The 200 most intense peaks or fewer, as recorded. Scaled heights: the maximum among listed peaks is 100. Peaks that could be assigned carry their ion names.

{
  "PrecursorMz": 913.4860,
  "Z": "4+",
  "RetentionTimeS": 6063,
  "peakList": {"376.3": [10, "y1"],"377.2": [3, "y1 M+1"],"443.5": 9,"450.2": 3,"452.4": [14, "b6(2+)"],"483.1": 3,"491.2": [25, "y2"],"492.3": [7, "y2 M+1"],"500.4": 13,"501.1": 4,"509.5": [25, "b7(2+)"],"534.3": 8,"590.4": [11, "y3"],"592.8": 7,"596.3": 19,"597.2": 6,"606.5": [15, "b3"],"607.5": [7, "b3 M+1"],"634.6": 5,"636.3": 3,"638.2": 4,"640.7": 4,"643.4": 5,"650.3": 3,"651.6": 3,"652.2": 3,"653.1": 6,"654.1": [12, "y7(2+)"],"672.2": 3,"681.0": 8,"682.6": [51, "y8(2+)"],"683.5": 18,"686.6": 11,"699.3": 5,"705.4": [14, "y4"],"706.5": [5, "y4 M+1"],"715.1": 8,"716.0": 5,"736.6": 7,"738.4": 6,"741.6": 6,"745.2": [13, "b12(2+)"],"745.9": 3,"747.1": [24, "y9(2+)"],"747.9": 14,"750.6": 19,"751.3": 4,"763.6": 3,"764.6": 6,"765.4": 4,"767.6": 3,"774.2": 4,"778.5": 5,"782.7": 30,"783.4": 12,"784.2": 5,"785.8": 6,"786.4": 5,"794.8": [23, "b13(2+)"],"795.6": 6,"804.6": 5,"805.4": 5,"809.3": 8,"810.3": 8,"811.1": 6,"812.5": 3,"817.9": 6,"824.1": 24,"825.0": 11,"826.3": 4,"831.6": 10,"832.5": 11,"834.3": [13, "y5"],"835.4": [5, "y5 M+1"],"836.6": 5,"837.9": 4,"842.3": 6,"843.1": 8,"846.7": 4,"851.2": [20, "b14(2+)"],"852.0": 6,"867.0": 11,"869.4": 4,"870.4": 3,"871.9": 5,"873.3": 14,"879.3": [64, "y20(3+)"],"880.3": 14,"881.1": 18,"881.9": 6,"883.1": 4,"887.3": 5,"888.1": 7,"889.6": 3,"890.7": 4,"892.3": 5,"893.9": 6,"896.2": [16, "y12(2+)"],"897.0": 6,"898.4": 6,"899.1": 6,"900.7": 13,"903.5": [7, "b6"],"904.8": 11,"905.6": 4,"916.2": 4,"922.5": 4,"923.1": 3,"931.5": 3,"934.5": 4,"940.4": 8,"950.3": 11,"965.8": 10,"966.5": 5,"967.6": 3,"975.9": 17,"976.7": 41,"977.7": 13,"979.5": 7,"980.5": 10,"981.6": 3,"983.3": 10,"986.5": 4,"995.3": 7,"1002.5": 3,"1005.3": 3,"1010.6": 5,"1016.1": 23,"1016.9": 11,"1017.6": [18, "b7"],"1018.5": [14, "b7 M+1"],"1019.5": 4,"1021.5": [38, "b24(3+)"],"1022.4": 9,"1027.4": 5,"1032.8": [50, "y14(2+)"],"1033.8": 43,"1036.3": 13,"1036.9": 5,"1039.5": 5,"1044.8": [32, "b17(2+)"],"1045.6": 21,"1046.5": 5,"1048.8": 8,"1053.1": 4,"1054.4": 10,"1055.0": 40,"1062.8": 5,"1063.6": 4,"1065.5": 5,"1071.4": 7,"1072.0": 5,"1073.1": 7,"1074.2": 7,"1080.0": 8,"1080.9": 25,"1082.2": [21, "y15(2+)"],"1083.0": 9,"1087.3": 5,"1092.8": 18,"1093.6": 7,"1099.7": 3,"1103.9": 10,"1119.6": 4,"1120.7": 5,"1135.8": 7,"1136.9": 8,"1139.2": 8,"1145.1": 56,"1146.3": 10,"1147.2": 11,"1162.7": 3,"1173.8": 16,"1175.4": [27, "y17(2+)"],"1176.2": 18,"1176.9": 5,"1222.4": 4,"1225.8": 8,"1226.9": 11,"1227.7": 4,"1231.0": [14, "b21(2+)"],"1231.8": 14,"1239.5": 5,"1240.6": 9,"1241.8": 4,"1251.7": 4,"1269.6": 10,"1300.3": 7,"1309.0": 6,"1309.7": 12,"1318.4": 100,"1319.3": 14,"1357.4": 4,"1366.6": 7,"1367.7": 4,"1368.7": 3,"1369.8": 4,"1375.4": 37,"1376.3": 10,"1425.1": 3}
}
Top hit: K(tmt)TFPTVNPSTGEVIC(cam)QVAEGDK(tmt)EDVDK(tmt) (prob. 0.98)
Mods: a TMT 6/10/11-plex tag on K1, carbamidomethylation on C15, a TMT 6/10/11-plex tag on K22 and a TMT 6/10/11-plex tag on K27 | Formula: C150[13C]12H263N36[15N]3O53S | Calculated monoisotopic mass: 3649.9118 Da | Precursor mass error: +0.9 ppm | Backbone bonds with an ion: 18 of 26 | Source protein: Aldehyde dehydrogenase, mitochondrial (ALDH2, P05091) | Residues: 52-78 | Precursor neutral mass: 3649.915 Da

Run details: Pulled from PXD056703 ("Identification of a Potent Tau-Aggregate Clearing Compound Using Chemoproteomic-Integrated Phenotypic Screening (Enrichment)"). The sample analysed here came from Homo sapiens. Experimental condition: strain: SH-SY5Y; material: cell lysate; extract: streptavidin enrichment of probe-labelled proteins. Enzyme used for proteolysis: trypsin. The fragmentation method was CID, and the measurements were made on Orbitrap Fusion Lumos. Fragment tolerance: 0.5 m/z.